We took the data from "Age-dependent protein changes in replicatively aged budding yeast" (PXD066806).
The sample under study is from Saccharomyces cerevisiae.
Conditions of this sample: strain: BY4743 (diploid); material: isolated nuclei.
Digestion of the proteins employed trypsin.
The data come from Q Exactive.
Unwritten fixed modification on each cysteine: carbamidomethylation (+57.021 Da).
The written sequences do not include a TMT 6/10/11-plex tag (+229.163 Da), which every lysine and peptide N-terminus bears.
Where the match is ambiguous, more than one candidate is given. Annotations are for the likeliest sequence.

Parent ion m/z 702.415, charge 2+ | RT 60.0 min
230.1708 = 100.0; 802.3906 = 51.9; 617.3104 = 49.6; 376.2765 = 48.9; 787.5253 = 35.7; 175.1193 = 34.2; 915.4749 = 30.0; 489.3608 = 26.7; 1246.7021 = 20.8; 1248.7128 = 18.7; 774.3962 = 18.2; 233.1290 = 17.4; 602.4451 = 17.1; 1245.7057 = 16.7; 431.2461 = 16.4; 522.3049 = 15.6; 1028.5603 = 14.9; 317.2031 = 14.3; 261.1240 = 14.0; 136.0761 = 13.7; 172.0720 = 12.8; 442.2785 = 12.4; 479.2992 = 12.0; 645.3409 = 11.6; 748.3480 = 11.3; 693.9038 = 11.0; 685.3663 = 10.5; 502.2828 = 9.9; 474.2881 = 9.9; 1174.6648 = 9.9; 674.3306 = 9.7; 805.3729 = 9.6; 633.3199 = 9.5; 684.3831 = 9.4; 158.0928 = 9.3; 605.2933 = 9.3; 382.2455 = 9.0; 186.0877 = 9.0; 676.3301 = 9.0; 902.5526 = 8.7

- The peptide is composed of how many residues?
  9 residues long.

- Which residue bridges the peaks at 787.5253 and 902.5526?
  The spacing of 115.0273 matches aspartate (D), whose residue mass is 115.0269.

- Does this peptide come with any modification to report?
  None.

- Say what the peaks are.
    376.2765 y1 +K
  489.3608 y2 +I
  602.4451 y3 +I
  787.5253 y5 +GQ
  902.5526 y6 +D
  317.2031 b1 +S
  431.2461 b2 +N
  502.2828 b3 +A
  617.3104 b4 +D
  674.3306 b5 +G
  802.3906 b6 +Q
  915.4749 b7 +I
  1028.5603 b8 +I
  474.2881 a3
  774.3962 a6
  693.9038 prec-NH3^2
  158.0928 internal-NA-CO
  186.0877 internal-NA
  230.1708 cleaved tag

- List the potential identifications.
  SNADGQIIK
Estimated confidence: 0.99

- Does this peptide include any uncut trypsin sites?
  No site was missed.

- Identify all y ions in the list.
  y1, y2, y3, y5 and y6.